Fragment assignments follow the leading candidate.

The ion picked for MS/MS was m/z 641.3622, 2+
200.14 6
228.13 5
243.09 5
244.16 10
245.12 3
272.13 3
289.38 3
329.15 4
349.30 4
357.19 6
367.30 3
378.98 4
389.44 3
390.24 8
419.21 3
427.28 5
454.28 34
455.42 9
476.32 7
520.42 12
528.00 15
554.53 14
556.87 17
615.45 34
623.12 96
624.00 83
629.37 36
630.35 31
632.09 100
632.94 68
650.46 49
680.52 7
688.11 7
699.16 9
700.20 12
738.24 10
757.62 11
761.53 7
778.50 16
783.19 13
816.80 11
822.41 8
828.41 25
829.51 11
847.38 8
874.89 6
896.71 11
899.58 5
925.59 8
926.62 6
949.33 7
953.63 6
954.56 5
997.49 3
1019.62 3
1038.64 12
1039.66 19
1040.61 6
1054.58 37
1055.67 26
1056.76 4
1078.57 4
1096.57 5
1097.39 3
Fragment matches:
ion	m/z
b2	243.09
y2	244.16
a3	329.15
y4	454.28
y4 13C	455.42
a4	476.32
y9(2+)	520.42
prec-H2O(2+)	632.09
y6	650.46
y7-NH3	761.53
y7	778.50
b7	828.41
b7 13C	829.51
b9	1038.64
y9	1039.66
y9 13C	1040.61
Candidate: IENFQPVPLPK
Conf.: 99%
Formula: C61H96N14O16
Monoisotopic mass: 1280.7129 Da
Precursor error: -2.4 ppm
Intensity explained: 32%
Bond coverage: 5 of 10
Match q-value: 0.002
Residues whose order the peaks leave open: I1-E2, N3-F4, P6-V7, P8-L9, P10-K11

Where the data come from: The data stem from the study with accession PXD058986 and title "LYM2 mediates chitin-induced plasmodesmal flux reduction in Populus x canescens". The sample was taken from Populus tremula x Populus alba. Leaf extract chitin magnetic-bead pull-down, SDS-PAGE, excised gel region in-gel trypsin digest, C18 stage tip; nanoLC on Acclaim PepMap RSLC, Orbitrap Velos Pro, data-dependent top15 CID in ion trap (MaxQuant peak lists). Sample details: strain: INRA 717-1B4; material: leaf; extract: chitin bead affinity pull-down, SDS-PAGE gel slice in-gel tryptic digest. Digestion protease: trypsin. Acquisition instrument: LTQ Orbitrap Velos. MS2 resolution: low (0.5 m/z tolerance).